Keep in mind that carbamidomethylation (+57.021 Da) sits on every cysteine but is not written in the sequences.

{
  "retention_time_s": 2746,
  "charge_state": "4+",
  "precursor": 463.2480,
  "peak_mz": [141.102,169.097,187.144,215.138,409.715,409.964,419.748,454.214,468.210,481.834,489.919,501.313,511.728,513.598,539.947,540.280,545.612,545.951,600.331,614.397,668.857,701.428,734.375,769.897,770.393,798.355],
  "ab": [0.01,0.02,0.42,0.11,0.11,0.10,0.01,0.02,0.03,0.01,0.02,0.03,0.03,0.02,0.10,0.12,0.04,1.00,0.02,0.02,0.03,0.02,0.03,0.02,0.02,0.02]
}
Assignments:
501.313,y4
614.397,y5
701.428,y6
419.748,y7++
600.331,y10++
668.857,y11++
734.375,y12++
489.919,y12+++
769.897,y13++
513.598,y13+++
545.951,y14+++
409.715,y14++++
215.138,b2
187.144,a2
141.102,PA-CO internal
169.097,PA internal
409.964,y14++++ isotope
770.393,y13++ isotope
Assignment: TLPAMHFVDHSLQVVR
Estimated probability: 99%
Other possibilities: nothing close
PTMs: none
Molecular formula: C83H132N24O22S
Monoisotopic mass: 1848.9669 Da
Precursor error: -2.1 ppm
Explained intensity: 85%
Backbone bonds with an ion: 9 of 15
Neutral mass: 1848.963 Da
Order not shown by the fragments: T1-L2, F7-D9, Q13-R16

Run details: Conditions of this sample: run type: standard. Which fragmentation method? HCD. Origin: chemical peptide synthesis.